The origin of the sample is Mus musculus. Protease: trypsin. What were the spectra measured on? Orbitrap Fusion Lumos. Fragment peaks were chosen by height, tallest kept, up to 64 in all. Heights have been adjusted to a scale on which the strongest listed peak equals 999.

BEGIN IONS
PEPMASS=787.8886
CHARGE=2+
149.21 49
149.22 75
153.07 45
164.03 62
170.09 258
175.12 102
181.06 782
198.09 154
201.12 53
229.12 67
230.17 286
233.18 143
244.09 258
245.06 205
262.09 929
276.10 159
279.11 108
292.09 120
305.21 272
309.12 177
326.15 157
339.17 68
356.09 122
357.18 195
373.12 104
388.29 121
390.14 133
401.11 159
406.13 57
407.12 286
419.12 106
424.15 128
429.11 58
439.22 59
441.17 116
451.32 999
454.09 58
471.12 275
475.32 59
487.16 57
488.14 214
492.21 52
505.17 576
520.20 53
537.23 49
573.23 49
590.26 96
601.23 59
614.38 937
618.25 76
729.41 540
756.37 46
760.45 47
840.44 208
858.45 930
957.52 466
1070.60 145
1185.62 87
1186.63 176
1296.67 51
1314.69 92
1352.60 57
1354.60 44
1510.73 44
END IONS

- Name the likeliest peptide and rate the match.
  NM[Oxidation]QDLVEDYK[TMTpro] - 0.99

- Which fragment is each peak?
  198.09 b2-CH4SO; 201.12 int(DL-CO); 229.12 int(DL); 244.09 int(QD); 245.06 b2-NH3; 262.09 b2; 276.10 int(M[Oxidation]Q); 305.21 tag ion; 326.15 b3-CH4SO; 357.18 int(QDL); 373.12 b3-NH3; 390.14 b3; 441.17 b4-CH4SO; 451.32 y1; 487.16 b4-H2O; 488.14 b4-NH3; 505.17 b4; 590.26 a5; 601.23 b5-NH3; 614.38 y2; 618.25 b5; 729.41 y3; 840.44 y4-H2O; 858.45 y4; 957.52 y5; 1070.60 y6; 1185.62 y7; 1296.67 y8-NH3